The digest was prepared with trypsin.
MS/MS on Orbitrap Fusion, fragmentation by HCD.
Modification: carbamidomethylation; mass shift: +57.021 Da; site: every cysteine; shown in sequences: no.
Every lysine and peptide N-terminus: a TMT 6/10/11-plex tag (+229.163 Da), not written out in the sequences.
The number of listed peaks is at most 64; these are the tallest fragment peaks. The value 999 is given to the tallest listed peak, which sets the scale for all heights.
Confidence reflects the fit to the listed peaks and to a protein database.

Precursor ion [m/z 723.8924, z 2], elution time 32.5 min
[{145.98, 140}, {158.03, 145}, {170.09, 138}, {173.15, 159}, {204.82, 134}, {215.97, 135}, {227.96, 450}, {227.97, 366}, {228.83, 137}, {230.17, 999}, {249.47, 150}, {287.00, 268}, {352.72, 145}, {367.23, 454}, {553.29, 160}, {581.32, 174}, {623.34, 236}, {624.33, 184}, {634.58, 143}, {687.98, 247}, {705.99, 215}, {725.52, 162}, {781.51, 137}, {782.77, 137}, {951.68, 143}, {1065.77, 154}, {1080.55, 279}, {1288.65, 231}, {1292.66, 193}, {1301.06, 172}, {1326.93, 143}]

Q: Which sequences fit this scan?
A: HGEATVSCK
Match confidence: 98%

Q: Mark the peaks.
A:
- 230.17: whole tag
- 367.23: b1
- 553.29: b3
- 623.34: y3
- 624.33: b4
- 1080.55: y8

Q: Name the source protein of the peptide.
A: Titin (sls, Q9I7U4), residues 3619 to 3627 (other genes whose proteins hold it: 1).

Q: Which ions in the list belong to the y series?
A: y3 and y8.

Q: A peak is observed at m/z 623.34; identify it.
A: The peak at m/z 623.34 is assigned to y3, which represents the last 3 residues (SCK), charge 1+.